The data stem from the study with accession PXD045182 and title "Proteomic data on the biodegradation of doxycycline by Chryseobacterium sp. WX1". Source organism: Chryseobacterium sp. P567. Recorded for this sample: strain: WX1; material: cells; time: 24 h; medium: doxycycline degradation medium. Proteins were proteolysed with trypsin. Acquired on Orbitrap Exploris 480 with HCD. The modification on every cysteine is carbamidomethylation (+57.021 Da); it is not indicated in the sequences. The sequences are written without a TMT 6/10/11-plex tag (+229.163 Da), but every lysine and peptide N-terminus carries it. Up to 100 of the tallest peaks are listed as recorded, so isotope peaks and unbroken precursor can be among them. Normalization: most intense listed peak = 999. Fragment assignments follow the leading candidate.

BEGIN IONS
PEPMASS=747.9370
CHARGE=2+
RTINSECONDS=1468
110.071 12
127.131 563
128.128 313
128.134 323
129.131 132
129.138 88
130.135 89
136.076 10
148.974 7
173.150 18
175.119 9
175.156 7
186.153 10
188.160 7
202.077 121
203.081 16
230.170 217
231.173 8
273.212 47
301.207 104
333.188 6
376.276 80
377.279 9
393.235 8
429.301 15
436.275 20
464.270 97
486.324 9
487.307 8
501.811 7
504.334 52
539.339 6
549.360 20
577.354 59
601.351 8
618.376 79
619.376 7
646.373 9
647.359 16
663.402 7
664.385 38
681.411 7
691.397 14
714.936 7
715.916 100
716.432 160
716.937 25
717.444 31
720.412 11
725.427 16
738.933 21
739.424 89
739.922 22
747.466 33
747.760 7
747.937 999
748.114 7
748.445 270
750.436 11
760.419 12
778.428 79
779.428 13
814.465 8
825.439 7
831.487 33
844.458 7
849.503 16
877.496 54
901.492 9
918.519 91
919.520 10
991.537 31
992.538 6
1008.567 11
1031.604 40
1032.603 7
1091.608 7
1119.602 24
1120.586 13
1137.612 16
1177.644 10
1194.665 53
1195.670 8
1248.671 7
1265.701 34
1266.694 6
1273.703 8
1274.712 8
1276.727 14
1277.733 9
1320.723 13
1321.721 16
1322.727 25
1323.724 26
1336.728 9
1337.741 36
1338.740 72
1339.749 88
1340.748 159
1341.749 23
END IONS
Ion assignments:
mz,ion
376.276,y_1 +K
504.334,y_2 +Q
618.376,y_3 +N
831.487,y_5 +NV
918.519,y_6 +S
1031.604,y_7 +L
1194.665,y_8 +Y
301.207,b_1 +A
464.270,b_2 +Y
577.354,b_3 +L
664.385,b_4 +S
778.428,b_5 +N
877.496,b_6 +V
991.537,b_7 +N
1119.602,b_8 +Q
486.324,y_2-H2O
487.307,y_2-NH3
601.351,y_3-NH3
814.465,y_5-NH3
901.492,y_6-NH3
1177.644,y_8-NH3
646.373,b_4-H2O
760.419,b_5-H2O
273.212,a_1
436.275,a_2
549.360,a_3
750.436,a_5
849.503,a_6
1091.608,a_8
738.933,prec-H2O 2+
739.424,prec-NH3 2+
747.937,prec 2+
136.076,Y immonium
230.170,intact tag
127.131,reporter
128.128,reporter
128.134,reporter
129.131,reporter
129.138,reporter
130.135,reporter
231.173,intact tag M+1
377.279,y_1 M+1
619.376,y_3 M+1
739.922,prec-NH3 2+ M+1
748.445,prec 2+ M+1
779.428,b_5 M+1
919.520,y_6 M+1
992.538,b_7 M+1
1032.603,y_7 M+1
1195.670,y_8 M+1
Ranking:
1. AYLSNVNQK - almost certain, 99%
Mods: only the fixed ones | Elemental formula: C61[13C]8H113N15[15N]2O19 | Precursor mass error: -0.9 ppm | Share of listed intensity explained: 77% | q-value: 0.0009 | Protein: Peptidase M23 (EU348_19870, A0A411DSK9) | Location: 56-64 | Order not fixed by the main ion series: none